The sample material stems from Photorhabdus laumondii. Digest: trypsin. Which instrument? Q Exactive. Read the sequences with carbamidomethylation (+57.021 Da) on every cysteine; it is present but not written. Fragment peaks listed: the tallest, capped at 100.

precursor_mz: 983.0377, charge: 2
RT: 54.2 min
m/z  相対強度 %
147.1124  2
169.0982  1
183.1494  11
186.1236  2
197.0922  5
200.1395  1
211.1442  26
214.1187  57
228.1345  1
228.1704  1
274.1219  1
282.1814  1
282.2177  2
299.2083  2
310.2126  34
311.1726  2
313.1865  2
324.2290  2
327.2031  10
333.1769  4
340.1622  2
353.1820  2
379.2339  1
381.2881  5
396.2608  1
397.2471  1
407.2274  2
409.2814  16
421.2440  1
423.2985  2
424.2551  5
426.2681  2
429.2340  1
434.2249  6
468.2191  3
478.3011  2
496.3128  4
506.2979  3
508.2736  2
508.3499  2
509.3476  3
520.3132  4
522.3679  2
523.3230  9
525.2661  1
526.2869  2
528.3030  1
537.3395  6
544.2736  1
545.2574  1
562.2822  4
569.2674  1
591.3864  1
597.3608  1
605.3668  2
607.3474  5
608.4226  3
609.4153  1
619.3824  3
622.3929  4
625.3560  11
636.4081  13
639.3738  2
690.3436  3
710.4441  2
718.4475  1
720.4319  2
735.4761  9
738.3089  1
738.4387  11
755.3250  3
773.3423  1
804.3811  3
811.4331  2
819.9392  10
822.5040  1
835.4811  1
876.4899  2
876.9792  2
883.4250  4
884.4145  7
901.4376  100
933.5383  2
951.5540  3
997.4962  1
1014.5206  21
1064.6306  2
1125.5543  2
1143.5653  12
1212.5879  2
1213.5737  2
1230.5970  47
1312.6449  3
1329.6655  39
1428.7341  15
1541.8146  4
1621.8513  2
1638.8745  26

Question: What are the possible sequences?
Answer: VNIPLVVSEIPNQQTGEK, 99%

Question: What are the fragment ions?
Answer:
147.1124 y1+
183.1494 internal IP-CO
186.1236 a2+
197.0922 b2-NH3+
200.1395 internal NI-CO
211.1442 internal IP
214.1187 b2+
228.1345 internal NI
299.2083 a3+
310.2126 internal PLV
324.2290 internal IPL
327.2031 b3+
333.1769 y3+
340.1622 internal PNQ
396.2608 a4+
407.2274 b4-NH3+
409.2814 internal PLVV
423.2985 internal IPLV
424.2551 b4+
429.2340 internal VSEI
434.2249 y4+
468.2191 internal PNQQ
496.3128 internal PLVVS
509.3476 a5+
520.3132 b5-NH3+
537.3395 b5+
544.2736 y5-H2O+
545.2574 y5-NH3+
562.2822 y5+
569.2674 internal PNQQT
619.3824 b6-NH3+
625.3560 internal PLVVSE
636.4081 b6+
690.3436 y6+
718.4475 b7-NH3+
735.4761 b7+
804.3811 y7+
811.4331 y15-NH3++
819.9392 y15++
822.5040 b8+
883.4250 y8-H2O+
884.4145 y8-NH3+
901.4376 y8+
951.5540 b9+
997.4962 y9-NH3+
1014.5206 y9+
1064.6306 b10+
1125.5543 y10-H2O+
1143.5653 y10+
1212.5879 y11-H2O+
1213.5737 y11-NH3+
1230.5970 y11+
1312.6449 y12-NH3+
1329.6655 y12+
1428.7341 y13+
1541.8146 y14+
1621.8513 y15-NH3+
1638.8745 y15+

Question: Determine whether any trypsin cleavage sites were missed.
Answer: There are none.

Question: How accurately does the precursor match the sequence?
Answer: Error +1.5 ppm vs. calculated m/z 983.0362.

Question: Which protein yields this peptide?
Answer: PTS mannose transporter subunit IID (manZ, A0A6L9JXA6), residues 217 to 234.